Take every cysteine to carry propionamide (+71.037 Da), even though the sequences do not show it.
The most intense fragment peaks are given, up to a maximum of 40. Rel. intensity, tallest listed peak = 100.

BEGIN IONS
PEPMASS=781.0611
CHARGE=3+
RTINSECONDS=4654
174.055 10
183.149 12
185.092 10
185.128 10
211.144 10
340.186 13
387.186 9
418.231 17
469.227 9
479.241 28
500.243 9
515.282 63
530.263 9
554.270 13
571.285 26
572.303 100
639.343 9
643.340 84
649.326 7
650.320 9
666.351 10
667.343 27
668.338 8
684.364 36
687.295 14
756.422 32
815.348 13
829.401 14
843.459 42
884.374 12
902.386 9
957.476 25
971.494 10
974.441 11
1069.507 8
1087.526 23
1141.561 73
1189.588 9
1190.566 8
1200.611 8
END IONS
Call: LASQGNLPLEEW[+31.9898]QSLAGPPSSK 0.85 or anything else 0.15
Modified residues: dioxidation on W12 | Calculated monoisotopic mass: 2340.1598 Da | Mass error: +0.7 ppm | Share of listed intensity explained: 65% | Source protein: Peroxisomal bifunctional enzyme (EHHADH, A0AAA9SND8) | Location: 701-722 | Neutral mass: 2340.161 Da | Stretches of unproven order: L1-A2, S3-Q4, G5-N6, P8-E11, W12-Q13, P19-K22
Annotated peaks:
418.231: y(4)
515.282: y(5) +P
572.303: y(6) +G
643.340: y(7) +A
756.422: y(8) +L
843.459: y(9) +S
1189.588: y(11) +W[+31.9898]Q
829.401: y(15)++
971.494: y(18)++ +GNL
185.128: b(2) +LA
571.285: b(6)
684.364: b(7) +L
666.351: b(7)-H2O
667.343: b(7)-NH3
183.149: internal LP-CO
185.092: internal PS
211.144: internal LP
340.186: internal PLE
469.227: internal PLEE
687.295: internal PLEEW[+31.9898]

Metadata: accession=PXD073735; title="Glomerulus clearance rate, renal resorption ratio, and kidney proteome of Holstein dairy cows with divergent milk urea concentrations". Sample from Bos taurus. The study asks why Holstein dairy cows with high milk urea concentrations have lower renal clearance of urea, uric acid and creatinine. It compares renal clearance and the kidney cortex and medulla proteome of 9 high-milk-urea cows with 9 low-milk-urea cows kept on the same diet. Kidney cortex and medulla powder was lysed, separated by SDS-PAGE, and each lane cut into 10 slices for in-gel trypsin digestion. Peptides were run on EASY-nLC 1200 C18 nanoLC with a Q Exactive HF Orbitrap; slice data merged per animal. The sample: strain: German Holstein; material: kidney cortex and medulla; medium: total mixed ration, 15% crude protein. enzyme=trypsin. Measurements were performed with Q Exactive HF as the instrument.